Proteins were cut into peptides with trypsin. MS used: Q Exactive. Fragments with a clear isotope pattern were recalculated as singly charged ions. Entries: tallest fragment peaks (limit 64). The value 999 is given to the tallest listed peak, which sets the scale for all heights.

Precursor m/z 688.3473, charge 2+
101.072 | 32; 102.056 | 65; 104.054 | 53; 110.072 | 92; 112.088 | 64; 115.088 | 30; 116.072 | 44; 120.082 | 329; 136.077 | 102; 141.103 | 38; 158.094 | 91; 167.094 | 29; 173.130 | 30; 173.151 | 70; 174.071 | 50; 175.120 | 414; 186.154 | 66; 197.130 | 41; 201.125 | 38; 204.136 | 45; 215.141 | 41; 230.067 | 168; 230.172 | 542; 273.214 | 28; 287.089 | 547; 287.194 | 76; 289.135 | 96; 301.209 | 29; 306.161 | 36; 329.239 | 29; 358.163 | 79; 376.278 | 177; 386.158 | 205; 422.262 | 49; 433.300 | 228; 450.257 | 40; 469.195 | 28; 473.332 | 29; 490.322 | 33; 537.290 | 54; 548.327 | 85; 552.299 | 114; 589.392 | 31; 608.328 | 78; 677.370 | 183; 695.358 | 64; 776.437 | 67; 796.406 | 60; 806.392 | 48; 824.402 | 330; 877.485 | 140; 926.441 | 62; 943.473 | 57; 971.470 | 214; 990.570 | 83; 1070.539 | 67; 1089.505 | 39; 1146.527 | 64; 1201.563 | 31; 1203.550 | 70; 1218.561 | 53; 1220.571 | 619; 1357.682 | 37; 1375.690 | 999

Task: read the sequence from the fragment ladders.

The precursor ion at m/z 688.3473 carries charge 2+, so its neutral mass is 1374.680 Da.

Start at 19.018 (water plus a proton) and follow the y series from the C-terminus:
y1 175.120: +156.102 = R
y2 306.161: +131.041 = M
y4 552.299: +246.138 = a gap that fits F + V (order open)
y? 926.441: +374.142 = an open gap
y? 1089.505: +163.064 = Y
The whole peptide (MH+) lies 286.18 above the last y ion, matching G with the terminal +229.16

b-ion ladder, read starting at the N-terminus, from a single proton (1.007):
b1 287.194: +286.187 = G with the terminal +229.16
b2 450.257: +163.063 = Y
b3 537.290: +87.033 = S
b4 608.328: +71.038 = A
b5 695.358: +87.030 = S
b6 824.402: +129.044 = E
b7 971.470: +147.068 = F
b8 1070.539: +99.069 = V
From: last b ion; to: whole peptide (MH+ - H2O); difference: 287.14 = a gap that fits M + R, or T + W (order open)

For the matched peptide, (tmt)-GYSASEFVMR, the calculated mass is 1374.680 Da.

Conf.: firm, 99%
Assigned peaks: 102.056 immonium E | 104.054 immonium M | 112.088 immonium R-NH3 | 120.082 immonium F | 136.077 immonium Y | 158.094 y1-NH3 | 175.120 y1 | 230.172 tag ion | 287.194 b1 | 289.135 y2-NH3 | 306.161 y2 | 422.262 a2 | 450.257 b2 | 537.290 b3 | 552.299 y4 | 608.328 b4 | 695.358 b5 | 796.406 a6 | 806.392 b6-H2O | 824.402 b6 | 926.441 y8 | 943.473 a7 | 971.470 b7 | 1070.539 b8 | 1089.505 y9 | 1375.690 precursor